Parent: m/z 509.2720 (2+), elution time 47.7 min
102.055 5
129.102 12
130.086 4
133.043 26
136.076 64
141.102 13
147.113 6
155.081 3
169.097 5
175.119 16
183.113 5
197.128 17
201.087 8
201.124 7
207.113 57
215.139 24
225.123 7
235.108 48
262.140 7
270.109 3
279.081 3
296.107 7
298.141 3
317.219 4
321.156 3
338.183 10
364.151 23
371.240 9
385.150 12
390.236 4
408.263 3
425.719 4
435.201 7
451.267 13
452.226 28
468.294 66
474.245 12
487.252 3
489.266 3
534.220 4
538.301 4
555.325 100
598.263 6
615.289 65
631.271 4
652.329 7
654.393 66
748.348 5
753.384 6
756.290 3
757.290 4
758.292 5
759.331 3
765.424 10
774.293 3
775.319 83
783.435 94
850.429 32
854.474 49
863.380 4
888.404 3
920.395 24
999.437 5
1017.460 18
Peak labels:
147.113 → y1 +K
555.325 → y5
654.393 → y6 +V
783.435 → y7 +E
854.474 → y8 +A
235.108 → b2 +YA
364.151 → b3 +E
129.102 → y1-18
130.086 → y1-17
201.124 → y4-17^2
538.301 → y5-17
765.424 → y7-18
207.113 → a2
197.128 → internal LT-18
201.087 → internal AE
215.139 → internal LT
451.267 → internal VHLT
102.055 → immonium E
136.076 → immonium Y
Putative peptide: YAEVHLTGK
Certainty: 98%
Mods: none
Monoisotopic mass: 1016.5291 Da
Matched intensity: 53%
Bond coverage: 5 of 8
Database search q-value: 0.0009
Protein: Transmembrane protein 117 (g.7053, A0A1B6GYG0)
Probably mixed in: ELC(+57.02)YNYR (2+, m/z 509.23): y1 175.119, y2 338.183, y3 452.226, y4 615.289, y5 775.319, y6 888.404

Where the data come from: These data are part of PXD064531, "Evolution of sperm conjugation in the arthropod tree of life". Experimental condition: organism: Cuerna striata; material: spermatostyles (pooled from several males); extract: SDS-PAGE gel slice, in-gel tryptic digest; fraction: gel slice 4. Proteolytic enzyme: trypsin. Spectra from Orbitrap Fusion Lumos.